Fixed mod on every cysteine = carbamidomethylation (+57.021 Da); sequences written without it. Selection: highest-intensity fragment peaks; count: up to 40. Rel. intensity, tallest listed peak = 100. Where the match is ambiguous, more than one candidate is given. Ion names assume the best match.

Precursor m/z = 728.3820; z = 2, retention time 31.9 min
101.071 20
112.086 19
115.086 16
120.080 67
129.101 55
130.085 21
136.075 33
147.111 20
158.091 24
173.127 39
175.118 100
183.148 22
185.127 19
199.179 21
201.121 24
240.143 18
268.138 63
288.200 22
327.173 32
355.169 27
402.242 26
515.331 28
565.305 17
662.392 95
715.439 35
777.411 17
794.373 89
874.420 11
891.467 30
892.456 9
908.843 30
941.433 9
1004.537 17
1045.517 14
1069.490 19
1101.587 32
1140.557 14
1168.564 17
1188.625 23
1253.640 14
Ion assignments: 175.118 -> y(1); 288.200 -> y(2); 515.331 -> y(4); 662.392 -> y(5); 777.411 -> y(6); 891.467 -> y(7); 1004.537 -> y(8); 1101.587 -> y(9); 1188.625 -> y(10); 268.138 -> b(2); 355.169 -> b(3); 565.305 -> b(5); 794.373 -> b(7); 941.433 -> b(8); 1069.490 -> b(9); 1168.564 -> b(10); 158.091 -> y(1)-NH3; 240.143 -> a(2); 327.173 -> a(3); 101.071 -> imm Q; 112.086 -> imm R-NH3; 120.080 -> imm F
Possible identities:
* [Gln->pyro-Glu]-QRSPLNDFQVLR (confidence 90%)
Modified residues: cyclisation to pyroglutamate on the N-terminus
Formula: C64H102N20O19
Theoretical neutral mass: 1454.7630 Da
Mass error: -9.3 ppm
Matched intensity: 65%
Bonds covered: 10 of 11
From protein: Hepatocyte growth factor-like protein (MST1, P26927)
Observed mass: 1454.749 Da
Stretches of unproven order: Q1-R2

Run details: The biological material was derived from Homo sapiens. Sample details: strain: normal human dermal fibroblasts; material: cell culture supernatant (secreted proteins); treatment: interleukin-1beta. Fragmentation was carried out by HCD.